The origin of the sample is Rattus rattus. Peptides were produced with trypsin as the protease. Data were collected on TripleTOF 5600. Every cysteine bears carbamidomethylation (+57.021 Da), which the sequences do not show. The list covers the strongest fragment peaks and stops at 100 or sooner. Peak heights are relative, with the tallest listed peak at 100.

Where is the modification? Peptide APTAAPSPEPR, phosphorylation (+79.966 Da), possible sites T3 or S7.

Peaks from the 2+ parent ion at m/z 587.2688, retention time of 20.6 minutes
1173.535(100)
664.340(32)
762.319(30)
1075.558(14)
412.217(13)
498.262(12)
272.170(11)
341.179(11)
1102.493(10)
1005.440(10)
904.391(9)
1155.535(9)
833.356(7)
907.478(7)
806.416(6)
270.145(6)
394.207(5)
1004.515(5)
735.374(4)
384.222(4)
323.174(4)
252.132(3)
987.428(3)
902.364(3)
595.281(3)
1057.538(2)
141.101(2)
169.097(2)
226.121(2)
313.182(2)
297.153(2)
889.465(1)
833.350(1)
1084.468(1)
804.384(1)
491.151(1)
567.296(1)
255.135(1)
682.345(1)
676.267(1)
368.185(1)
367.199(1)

The evidence from b(4) at 341.179, b(5) at 412.217 and y(6) at 762.319 fits S7 and not T3. The site is S7, that is, APTAAPS[Phospho]PEPR.

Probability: 0.99
Fragment ions: [(141.10, "a(2)"), (169.10, "b(2)"), (252.13, "b(3)-H2O"), (270.15, "b(3)"), (272.17, "y(2)"), (323.17, "b(4)-H2O"), (341.18, "b(4)"), (384.22, "a(5)"), (394.21, "b(5)-H2O"), (412.22, "b(5)"), (491.15, "PS[Phospho]PE internal"), (498.26, "y(4)"), (664.34, "y(6)-H3PO4"), (676.27, "b(7)"), (735.37, "y(7)-H3PO4"), (762.32, "y(6)"), (804.38, "b(9)-H3PO4"), (806.42, "y(8)-H3PO4"), (833.36, "y(7)"), (902.36, "b(9)"), (904.39, "y(8)"), (987.43, "y(9)-H2O"), (1004.52, "y(10)-H3PO4"), (1005.44, "y(9)"), (1084.47, "y(10)-H2O"), (1102.49, "y(10)"), (1173.54, "prec")]